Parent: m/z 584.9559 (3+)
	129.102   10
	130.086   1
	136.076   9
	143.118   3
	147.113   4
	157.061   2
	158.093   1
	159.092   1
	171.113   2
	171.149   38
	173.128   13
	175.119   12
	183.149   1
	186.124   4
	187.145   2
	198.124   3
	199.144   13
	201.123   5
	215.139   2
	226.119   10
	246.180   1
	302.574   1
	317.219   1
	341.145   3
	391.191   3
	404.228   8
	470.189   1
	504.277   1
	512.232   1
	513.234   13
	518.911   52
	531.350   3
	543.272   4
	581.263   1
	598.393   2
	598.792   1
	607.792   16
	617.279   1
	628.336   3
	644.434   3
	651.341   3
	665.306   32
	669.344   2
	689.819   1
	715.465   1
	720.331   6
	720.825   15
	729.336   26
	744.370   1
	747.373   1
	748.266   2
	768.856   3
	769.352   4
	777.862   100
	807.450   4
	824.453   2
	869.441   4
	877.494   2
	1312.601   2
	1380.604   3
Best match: VVPQDEYDRFISER
P(correct): 0.99
Monoisotopic mass: 1751.8479 Da
Mass error: -1.1 ppm
Backbone bonds with an ion: 10 of 13
Protein's organism: Frankia alni
Neutral mass: 1751.846 Da
Annotation:
	129.102   10 (unassigned)
	130.086   1 (unassigned)
	136.076   9 (Y immonium)
	143.118   3 (unassigned)
	147.113   4 (unassigned)
	157.061   2 (unassigned)
	158.093   1 (y1-NH3)
	159.092   1 (unassigned)
	171.113   2 (unassigned)
	171.149   38 (a2)
	173.128   13 (internal-IS-CO)
	175.119   12 (y1)
	183.149   1 (unassigned)
	186.124   4 (unassigned)
	187.145   2 (unassigned)
	198.124   3 (internal-PQ-CO)
	199.144   13 (b2)
	201.123   5 (internal-IS)
	215.139   2 (unassigned)
	226.119   10 (internal-PQ)
	246.180   1 (unassigned)
	302.574   1 (unassigned)
	317.219   1 (unassigned)
	341.145   3 (internal-PQD)
	391.191   3 (y3)
	404.228   8 (y6²⁺)
	470.189   1 (internal-PQDE)
	504.277   1 (y4)
	512.232   1 (unassigned)
	513.234   13 (unassigned)
	518.911   52 (y12³⁺)
	531.350   3 (unassigned)
	543.272   4 (y8²⁺)
	581.263   1 (unassigned)
	598.393   2 (unassigned)
	598.792   1 (y9-H2O²⁺)
	607.792   16 (y9²⁺)
	617.279   1 (unassigned)
	628.336   3 (unassigned)
	644.434   3 (unassigned)
	651.341   3 (y5)
	665.306   32 (y10²⁺)
	669.344   2 (unassigned)
	689.819   1 (unassigned)
	715.465   1 (unassigned)
	720.331   6 (y11-H2O²⁺)
	720.825   15 (y11-NH3²⁺)
	729.336   26 (y11²⁺)
	744.370   1 (unassigned)
	747.373   1 (unassigned)
	748.266   2 (unassigned)
	768.856   3 (y12-H2O²⁺)
	769.352   4 (y12-NH3²⁺)
	777.862   100 (y12²⁺)
	807.450   4 (y6)
	824.453   2 (unassigned)
	869.441   4 (unassigned)
	877.494   2 (unassigned)
	1312.601   2 (unassigned)
	1380.604   3 (unassigned)

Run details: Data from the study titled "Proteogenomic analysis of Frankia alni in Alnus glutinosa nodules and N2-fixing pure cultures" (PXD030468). Species of origin: Frankia alni. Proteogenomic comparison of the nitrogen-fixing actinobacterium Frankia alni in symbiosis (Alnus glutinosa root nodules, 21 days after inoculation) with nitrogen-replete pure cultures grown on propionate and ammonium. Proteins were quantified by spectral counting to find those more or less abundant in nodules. Conditions of this sample: strain: ACN14a. Digestion was done with trypsin. The experiment used Q Exactive HF as its mass spectrometer.